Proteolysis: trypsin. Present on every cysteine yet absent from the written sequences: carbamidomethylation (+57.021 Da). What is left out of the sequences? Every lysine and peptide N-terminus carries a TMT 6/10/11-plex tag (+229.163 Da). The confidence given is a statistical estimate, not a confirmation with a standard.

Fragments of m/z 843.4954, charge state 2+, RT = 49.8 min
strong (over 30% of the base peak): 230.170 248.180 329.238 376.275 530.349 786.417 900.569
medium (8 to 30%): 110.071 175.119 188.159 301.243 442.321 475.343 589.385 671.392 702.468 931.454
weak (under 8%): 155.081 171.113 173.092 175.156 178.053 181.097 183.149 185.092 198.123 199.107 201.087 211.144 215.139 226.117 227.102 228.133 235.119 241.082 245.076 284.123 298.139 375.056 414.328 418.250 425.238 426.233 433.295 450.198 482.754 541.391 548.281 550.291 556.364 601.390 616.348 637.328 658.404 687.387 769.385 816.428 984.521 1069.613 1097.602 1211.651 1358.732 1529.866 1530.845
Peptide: VLNDDPTLNVK (99%)
Mods: only the fixed ones
Molecular formula: C69[13C]8H130N16[15N]2O23
Calculated monoisotopic mass: 1684.9765 Da
Mass error: -0.2 ppm
Explained intensity: 63%
Fragment assignments:
mz,ion
376.275,y1
475.343,y2
589.385,y3
702.468,y4
900.569,y6
329.238,b1
442.321,b2
556.364,b3
671.392,b4
786.417,b5
984.521,b7
1097.602,b8
1211.651,b9
769.385,b5-NH3
301.243,a1
414.328,a2
1069.613,a8
171.113,internal PT-CO
181.097,internal PT-H2O
199.107,internal PT
215.139,internal TL
228.133,internal LN
426.233,internal PTLN
230.170,intact tag